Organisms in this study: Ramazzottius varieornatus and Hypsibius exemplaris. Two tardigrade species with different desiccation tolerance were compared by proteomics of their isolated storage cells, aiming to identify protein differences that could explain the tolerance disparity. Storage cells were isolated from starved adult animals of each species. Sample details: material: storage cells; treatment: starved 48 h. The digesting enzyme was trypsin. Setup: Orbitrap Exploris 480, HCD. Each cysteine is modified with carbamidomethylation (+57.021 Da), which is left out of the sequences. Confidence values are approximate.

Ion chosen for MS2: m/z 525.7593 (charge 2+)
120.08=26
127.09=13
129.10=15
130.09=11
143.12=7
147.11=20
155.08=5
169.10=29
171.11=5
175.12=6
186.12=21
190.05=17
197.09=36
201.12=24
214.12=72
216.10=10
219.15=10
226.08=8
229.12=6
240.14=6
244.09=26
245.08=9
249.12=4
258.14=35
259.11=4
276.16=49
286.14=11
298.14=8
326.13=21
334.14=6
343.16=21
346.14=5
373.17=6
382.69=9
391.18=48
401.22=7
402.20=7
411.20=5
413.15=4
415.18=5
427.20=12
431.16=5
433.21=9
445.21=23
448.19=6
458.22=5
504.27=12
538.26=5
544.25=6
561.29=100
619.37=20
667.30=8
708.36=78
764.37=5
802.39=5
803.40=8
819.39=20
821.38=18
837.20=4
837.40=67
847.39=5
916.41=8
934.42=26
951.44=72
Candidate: VNEFGIDEK, probability 99%
Mods: none; Calculated mass: 1049.5029 Da; Precursor error: +1.1 ppm; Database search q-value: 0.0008; Taxon: Ramazzottius varieornatus; Neutral mass: 1049.504 Da
Annotated peaks: [(147.11, "y1"), (276.16, "y2"), (391.18, "y3"), (504.27, "y4"), (561.29, "y5"), (708.36, "y6"), (837.40, "y7"), (951.44, "y8"), (214.12, "b2"), (343.16, "b3"), (129.10, "y1-H2O"), (130.09, "y1-NH3"), (258.14, "y2-H2O"), (373.17, "y3-H2O"), (819.39, "y7-H2O"), (934.42, "y8-NH3"), (197.09, "b2-NH3"), (326.13, "b3-NH3"), (186.12, "a2"), (143.12, "int GI-CO"), (171.11, "int GI"), (201.12, "int ID-CO"), (216.10, "int NE-CO"), (226.08, "int NE-H2O"), (229.12, "int ID"), (244.09, "int NE"), (245.08, "int DE"), (286.14, "int GID"), (334.14, "int EFG"), (415.18, "int GIDE"), (433.21, "int FGID"), (120.08, "immonium F")]